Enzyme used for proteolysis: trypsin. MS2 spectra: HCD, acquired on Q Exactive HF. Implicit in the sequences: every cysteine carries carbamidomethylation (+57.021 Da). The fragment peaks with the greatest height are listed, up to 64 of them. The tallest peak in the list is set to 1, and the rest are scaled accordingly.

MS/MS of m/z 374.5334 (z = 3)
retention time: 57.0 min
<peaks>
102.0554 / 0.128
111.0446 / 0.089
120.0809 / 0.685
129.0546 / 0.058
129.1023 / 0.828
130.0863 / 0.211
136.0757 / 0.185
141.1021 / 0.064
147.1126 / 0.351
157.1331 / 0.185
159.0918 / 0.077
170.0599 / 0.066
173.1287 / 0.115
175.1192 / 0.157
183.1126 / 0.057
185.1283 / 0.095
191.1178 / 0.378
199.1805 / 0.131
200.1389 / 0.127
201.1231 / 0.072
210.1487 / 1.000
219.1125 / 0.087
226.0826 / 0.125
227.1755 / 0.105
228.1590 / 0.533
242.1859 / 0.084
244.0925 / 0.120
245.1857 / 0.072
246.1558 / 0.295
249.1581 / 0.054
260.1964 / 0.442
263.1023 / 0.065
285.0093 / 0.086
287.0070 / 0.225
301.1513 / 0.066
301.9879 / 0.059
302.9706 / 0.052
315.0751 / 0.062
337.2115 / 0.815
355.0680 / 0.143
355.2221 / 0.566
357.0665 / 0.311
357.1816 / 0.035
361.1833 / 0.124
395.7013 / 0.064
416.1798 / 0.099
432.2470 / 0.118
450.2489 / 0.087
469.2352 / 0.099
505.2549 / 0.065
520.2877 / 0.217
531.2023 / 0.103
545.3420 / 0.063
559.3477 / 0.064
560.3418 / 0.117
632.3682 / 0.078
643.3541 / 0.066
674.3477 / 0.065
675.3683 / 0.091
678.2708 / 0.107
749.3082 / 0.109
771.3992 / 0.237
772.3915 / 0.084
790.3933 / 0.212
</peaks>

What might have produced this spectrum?
IAFDDKGDLK 99%

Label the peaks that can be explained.
120.0809 F immonium
129.1023 y1-H2O
130.0863 y1-NH3
147.1126 y1
157.1331 a2
185.1283 b2
242.1859 y2-H2O
260.1964 y2
301.1513 int DKG
395.7013 y7 2+
416.1798 int DDKG
432.2470 y4
469.2352 y8 2+
560.3418 y5
675.3683 y6
772.3915 y7-H2O
790.3933 y7

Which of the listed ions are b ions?
b2.

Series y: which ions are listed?
y1, y2, y4, y5, y6, y7 and y8.

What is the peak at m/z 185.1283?
m/z: 185.1283 | Ion: b2 | Description: the first 2 residues (IA), charge 1+

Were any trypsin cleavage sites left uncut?
Missed after K6; count 1.